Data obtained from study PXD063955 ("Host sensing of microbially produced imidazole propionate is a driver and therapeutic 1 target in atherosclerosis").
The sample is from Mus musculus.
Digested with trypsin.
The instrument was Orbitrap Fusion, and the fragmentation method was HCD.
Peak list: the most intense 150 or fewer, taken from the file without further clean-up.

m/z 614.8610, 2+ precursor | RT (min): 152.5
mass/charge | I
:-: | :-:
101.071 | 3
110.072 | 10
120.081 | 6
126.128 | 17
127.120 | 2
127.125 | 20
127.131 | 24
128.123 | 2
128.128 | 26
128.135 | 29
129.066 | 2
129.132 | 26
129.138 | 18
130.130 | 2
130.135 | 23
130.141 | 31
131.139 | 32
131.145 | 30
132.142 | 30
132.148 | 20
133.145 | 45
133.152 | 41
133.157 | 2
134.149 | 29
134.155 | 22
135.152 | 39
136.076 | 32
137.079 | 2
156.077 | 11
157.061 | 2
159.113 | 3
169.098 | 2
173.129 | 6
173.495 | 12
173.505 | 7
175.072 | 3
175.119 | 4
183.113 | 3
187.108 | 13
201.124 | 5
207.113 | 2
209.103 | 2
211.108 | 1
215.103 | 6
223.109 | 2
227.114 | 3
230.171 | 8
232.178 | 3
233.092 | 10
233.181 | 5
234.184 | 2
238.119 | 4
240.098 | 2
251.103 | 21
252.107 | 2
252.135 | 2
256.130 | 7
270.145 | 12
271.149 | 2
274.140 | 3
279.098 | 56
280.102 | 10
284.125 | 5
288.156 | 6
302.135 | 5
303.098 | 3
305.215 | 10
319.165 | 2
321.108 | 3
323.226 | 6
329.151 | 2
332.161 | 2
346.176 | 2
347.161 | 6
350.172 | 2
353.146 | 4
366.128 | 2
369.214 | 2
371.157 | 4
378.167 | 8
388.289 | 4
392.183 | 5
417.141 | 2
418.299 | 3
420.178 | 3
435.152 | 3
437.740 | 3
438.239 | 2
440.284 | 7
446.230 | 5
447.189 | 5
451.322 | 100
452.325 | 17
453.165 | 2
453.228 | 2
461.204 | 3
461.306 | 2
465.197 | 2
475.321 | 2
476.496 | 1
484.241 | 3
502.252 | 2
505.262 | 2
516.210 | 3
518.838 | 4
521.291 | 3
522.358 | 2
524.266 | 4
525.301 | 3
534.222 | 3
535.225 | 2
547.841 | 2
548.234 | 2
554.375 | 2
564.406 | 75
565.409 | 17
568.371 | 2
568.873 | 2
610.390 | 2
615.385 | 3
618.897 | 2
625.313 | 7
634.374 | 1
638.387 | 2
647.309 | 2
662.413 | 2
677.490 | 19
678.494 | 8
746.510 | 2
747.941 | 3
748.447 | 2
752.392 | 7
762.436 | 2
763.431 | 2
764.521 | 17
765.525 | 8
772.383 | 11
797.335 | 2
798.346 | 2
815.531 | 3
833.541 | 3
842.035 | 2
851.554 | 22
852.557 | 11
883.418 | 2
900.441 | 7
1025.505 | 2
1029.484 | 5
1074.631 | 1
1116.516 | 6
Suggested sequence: YDVSVTLK[+304.2071] (confidence 95%)
PTMs: a TMTpro tag on K8; Molecular formula: C50[13C]7H94N10[15N]2O17; Calculated mass: 1227.7035 Da; Intensity explained: 74%; Backbone bonds with an ion: 5 of 7; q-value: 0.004; Source protein: Sodium channel regulatory subunit beta-2 (Scn2b, Q56A07); Position in protein: 108-115; Protein's organism: Mus musculus; Neutral mass: 1227.707 Da; Stretches of unproven order: Y1-D2, V5-T6
Annotation: 126.128 -> reporter ion, 127.120 -> reporter ion, 127.125 -> reporter ion, 127.131 -> reporter ion, 128.123 -> reporter ion, 128.128 -> reporter ion, 128.135 -> reporter ion, 129.132 -> reporter ion, 129.138 -> reporter ion, 130.130 -> reporter ion, 130.135 -> reporter ion, 130.141 -> reporter ion, 131.139 -> reporter ion, 131.145 -> reporter ion, 132.142 -> reporter ion, 132.148 -> reporter ion, 133.145 -> reporter ion, 133.152 -> reporter ion, 133.157 -> reporter ion, 134.149 -> reporter ion, 134.155 -> reporter ion, 135.152 -> reporter ion, 136.076 -> Imm-Y, 137.079 -> Imm-Y iso1, 159.113 -> int(VS-CO), 169.098 -> int(VS-H2O), 173.129 -> int(VT-CO), 183.113 -> int(VT-H2O), 187.108 -> int(VS), 201.124 -> int(VT), 215.103 -> int(DV), 251.103 -> a2, 252.107 -> a2 iso1, 270.145 -> int(SVT-H2O), 271.149 -> int(SVT-H2O) iso1, 279.098 -> b2, 280.102 -> b2 iso1, 284.125 -> int(DVS-H2O), 288.156 -> int(SVT), 302.135 -> int(DVS), 305.215 -> whole tag, 350.172 -> a3, 378.167 -> b3, 447.189 -> b4-H2O, 451.322 -> y1, 452.325 -> y1 iso1, 465.197 -> b4, 564.406 -> y2, 565.409 -> y2 iso1, 647.309 -> b6-H2O, 746.510 -> y4-H2O, 764.521 -> y4, 765.525 -> y4 iso1, 833.541 -> y5-H2O, 851.554 -> y5, 852.557 -> y5 iso1